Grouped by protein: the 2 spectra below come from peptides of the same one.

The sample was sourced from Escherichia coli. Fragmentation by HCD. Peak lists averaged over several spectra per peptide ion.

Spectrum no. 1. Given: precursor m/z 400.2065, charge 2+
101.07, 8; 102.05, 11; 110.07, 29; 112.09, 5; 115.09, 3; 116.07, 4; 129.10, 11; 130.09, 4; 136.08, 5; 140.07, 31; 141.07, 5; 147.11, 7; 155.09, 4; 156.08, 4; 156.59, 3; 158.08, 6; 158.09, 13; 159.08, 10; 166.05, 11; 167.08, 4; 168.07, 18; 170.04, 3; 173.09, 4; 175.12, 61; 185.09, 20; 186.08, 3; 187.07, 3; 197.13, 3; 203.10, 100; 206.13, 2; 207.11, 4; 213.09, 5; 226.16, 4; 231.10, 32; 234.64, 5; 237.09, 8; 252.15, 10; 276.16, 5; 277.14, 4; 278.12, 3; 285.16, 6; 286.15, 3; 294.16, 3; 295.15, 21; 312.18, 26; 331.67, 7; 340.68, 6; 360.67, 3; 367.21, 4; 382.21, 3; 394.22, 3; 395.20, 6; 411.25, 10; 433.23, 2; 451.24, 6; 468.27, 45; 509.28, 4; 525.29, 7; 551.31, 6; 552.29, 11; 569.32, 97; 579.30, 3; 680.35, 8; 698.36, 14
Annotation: 175.12 = y1 | 312.18 = y2 | 411.25 = y3 | 468.27 = y4 | 234.64 = y4++ | 569.32 = y5 | 285.16 = y5++ | 698.36 = y6 | 231.10 = b2 | 158.09 = y1-NH3 | 295.15 = y2-NH3 | 394.22 = y3-NH3 | 451.24 = y4-NH3 | 551.31 = y5-H2O | 552.29 = y5-NH3 | 276.16 = y5-H2O++ | 680.35 = y6-H2O | 340.68 = y6-H2O++ | 213.09 = b2-H2O | 203.10 = a2 | 141.07 = internal TG-H2O | 159.08 = internal TG | 294.16 = internal GVH | 395.20 = internal TGVH | 102.05 = imm. E | 110.07 = imm. H | 112.09 = imm. R-NH3
Assignment: TETGVHR
How sure: very high, 99%
Close rivals: nothing close

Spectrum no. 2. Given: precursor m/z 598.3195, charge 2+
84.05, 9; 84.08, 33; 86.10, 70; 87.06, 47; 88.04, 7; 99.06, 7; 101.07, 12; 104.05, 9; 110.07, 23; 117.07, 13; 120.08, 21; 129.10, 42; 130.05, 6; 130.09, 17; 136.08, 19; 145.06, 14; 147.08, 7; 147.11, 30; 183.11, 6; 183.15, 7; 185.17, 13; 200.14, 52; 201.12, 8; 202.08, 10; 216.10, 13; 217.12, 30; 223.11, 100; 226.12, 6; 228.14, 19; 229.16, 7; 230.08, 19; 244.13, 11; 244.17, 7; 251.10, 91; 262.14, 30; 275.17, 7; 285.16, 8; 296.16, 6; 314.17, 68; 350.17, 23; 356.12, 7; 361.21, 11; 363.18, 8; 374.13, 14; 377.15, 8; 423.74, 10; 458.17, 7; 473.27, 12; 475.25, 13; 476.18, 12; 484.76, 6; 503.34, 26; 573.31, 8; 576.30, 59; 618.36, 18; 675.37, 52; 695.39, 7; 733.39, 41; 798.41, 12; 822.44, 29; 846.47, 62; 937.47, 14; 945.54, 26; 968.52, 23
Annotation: 147.11 = y1 | 503.34 = y4 | 618.36 = y5 | 733.39 = y6 | 846.47 = y7 | 423.74 = y7++ | 945.54 = y8 | 473.27 = y8++ | 251.10 = b2 | 350.17 = b3 | 129.10 = y1-H2O | 130.09 = y1-NH3 | 223.11 = a2 | 84.08 = imm. K-NH3 | 86.10 = imm. L/I | 88.04 = imm. D | 136.08 = imm. Y
Assignment: SYVLDDSRIK
How sure: very high, 99%
Close rivals: nothing close

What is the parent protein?
Peptide chain release factor RF2 (prfB, P07012).

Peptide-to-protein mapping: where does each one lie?
TETGVHR (194-200), SYVLDDSRIK (325-334).

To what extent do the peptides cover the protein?
5% of the sequence (17 out of 365 residues).